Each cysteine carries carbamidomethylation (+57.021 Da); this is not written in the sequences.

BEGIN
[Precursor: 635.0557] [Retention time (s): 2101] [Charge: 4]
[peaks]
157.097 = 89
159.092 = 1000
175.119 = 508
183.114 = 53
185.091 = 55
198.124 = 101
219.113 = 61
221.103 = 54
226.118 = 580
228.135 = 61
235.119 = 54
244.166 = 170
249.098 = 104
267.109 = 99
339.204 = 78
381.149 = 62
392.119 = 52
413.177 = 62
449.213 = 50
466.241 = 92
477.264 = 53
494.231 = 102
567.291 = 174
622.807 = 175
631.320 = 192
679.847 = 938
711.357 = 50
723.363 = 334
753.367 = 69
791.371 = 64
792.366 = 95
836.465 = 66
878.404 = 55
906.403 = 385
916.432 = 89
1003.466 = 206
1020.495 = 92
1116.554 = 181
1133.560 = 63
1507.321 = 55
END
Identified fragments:
y1: 175.119
y7: 1020.495
y8^2: 567.291
y9^2: 631.320
y10^2: 679.847
y11^2: 723.363
b2: 228.135
b7: 792.366
b8: 906.403
y5-NH3: 753.367
y6-NH3: 916.432
y7-NH3: 1003.466
y8-NH3: 1116.554
y9-NH3^2: 622.807
int PS-CO: 157.097
int PS: 185.091
int PQ-CO: 198.124
int PQ: 226.118
int HP: 235.119
int EH-H2O: 249.098
int EH: 267.109
int PQL: 339.204
int NEH: 381.149
int PSNN: 413.177
int EYR: 449.213
Imm-W: 159.092
Ranked matches:
#1 LNEHPSNNWSPQLSYFEYRR 99%
Modified residues: none
Precursor error: +2.1 ppm
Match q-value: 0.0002
Protein: Laminin subunit gamma-2 (LAMC2, Q13753)
Order not shown by the fragments: L1-N2, E3-N7, S14-R19

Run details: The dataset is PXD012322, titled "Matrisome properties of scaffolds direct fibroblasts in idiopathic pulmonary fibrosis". The sample derives from Homo sapiens. Digestion enzyme: trypsin. How were the spectra acquired? On Q Exactive, using HCD.